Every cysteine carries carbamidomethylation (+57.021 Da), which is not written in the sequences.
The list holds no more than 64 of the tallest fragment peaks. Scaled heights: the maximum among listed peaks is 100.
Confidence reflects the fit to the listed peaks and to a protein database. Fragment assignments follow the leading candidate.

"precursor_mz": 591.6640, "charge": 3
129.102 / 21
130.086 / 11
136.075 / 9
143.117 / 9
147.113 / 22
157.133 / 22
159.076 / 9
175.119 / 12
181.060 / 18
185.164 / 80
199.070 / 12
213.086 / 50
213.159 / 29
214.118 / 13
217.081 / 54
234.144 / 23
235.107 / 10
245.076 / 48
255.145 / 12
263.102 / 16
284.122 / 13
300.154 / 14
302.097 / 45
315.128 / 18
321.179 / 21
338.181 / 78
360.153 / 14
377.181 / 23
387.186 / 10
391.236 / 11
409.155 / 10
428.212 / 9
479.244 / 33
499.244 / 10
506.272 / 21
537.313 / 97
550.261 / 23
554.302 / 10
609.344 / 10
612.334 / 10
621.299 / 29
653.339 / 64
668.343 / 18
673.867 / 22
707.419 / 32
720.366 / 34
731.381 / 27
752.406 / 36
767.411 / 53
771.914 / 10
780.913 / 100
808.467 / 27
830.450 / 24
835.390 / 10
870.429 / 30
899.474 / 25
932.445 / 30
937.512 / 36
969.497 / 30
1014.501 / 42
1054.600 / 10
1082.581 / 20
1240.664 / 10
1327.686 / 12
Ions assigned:
y1 +K 147.113
y2 +S 234.144
y3 +S 321.179
y5 +SA 479.244
y11^2+ 609.344
y12^2+ +E 673.867
y13^2+ +D 731.381
y14^2+ +V 780.913
y15^2+ +V 830.450
b2 +IV 213.159
b9 1082.581
y1-H2O 129.102
y1-NH3 130.086
y14-H2O^2+ 771.914
a2 185.164
Sequences that fit:
1) IVVDELRQEVISASSK, near certain
Mods: none
Chemical formula: C76H133N21O27
Theoretical neutral mass: 1771.9680 Da
Precursor error: +1.2 ppm
Backbone bonds with an ion: 10 of 15
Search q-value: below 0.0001
Observed mass: 1771.970 Da
Residues the ladder does not order: L6-E9, V10-I11, S12-A13
Probably mixed in: DEGIVNYMIK, 2+, precursor 591.30. Ions: b2 245.076, b3 302.097, y3 391.236, y4 554.302, y5 668.343, y6 767.411, y8 937.512

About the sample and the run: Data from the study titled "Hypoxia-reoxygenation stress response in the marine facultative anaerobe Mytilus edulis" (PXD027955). Species sampled: Mytilus edulis. Proteins were proteolysed with trypsin. Recorded on Q Exactive.